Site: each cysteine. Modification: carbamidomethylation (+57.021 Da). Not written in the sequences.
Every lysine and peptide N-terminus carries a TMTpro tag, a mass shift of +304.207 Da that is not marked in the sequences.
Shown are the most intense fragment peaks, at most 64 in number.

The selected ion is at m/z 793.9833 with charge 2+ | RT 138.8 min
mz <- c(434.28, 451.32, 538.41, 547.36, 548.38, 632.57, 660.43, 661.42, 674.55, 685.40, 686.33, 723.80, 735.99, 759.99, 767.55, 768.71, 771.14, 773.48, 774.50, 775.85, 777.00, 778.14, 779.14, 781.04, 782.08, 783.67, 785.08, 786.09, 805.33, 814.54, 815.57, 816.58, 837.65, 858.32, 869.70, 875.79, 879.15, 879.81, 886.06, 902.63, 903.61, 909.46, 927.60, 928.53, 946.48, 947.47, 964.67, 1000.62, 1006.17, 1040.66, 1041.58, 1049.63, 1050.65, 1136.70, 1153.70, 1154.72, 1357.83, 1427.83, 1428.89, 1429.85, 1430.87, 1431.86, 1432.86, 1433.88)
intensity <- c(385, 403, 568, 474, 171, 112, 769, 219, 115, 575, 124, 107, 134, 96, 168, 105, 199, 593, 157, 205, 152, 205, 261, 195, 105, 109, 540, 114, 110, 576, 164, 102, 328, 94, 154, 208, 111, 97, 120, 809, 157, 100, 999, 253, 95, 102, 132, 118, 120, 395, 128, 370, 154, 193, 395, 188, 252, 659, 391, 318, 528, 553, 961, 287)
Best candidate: ELIIEFSK, 0.99
Calculated monoisotopic mass: 1585.9576 Da
Mass error: -3.5 ppm
Share of listed intensity explained: 55%
Backbone bonds with an ion: 7 of 7
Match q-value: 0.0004
Species: Homo sapiens
Measured neutral mass: 1585.952 Da
Interpreted peaks:
  434.28 b1
  451.32 y1
  538.41 y2
  547.36 b2
  548.38 b2 isotope
  632.57 a3
  660.43 b3
  661.42 b3 isotope
  685.40 y3
  686.33 y3 isotope
  773.48 b4
  774.50 b4 isotope
  785.08 precursor-H2O 2+
  814.54 y4
  815.57 y4 isotope
  902.63 b5
  903.61 b5 isotope
  927.60 y5
  928.53 y5 isotope
  1040.66 y6
  1041.58 y6 isotope
  1049.63 b6
  1050.65 b6 isotope
  1136.70 b7
  1153.70 y7
  1154.72 y7 isotope

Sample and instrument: This one is from Homo sapiens. Sample details: strain: HEK293A; material: cells; extract: streptavidin pulldown of biotinylated proteins; multiplexed conditions: Galphaq(Q209L)-TurboID, Galphaq(wild type)-TurboID, TurboID-CaaX control. The enzyme used for digestion was trypsin. Spectra were recorded on Orbitrap Fusion using CID fragmentation. Low-resolution MS/MS; allow 0.5 m/z on fragment masses.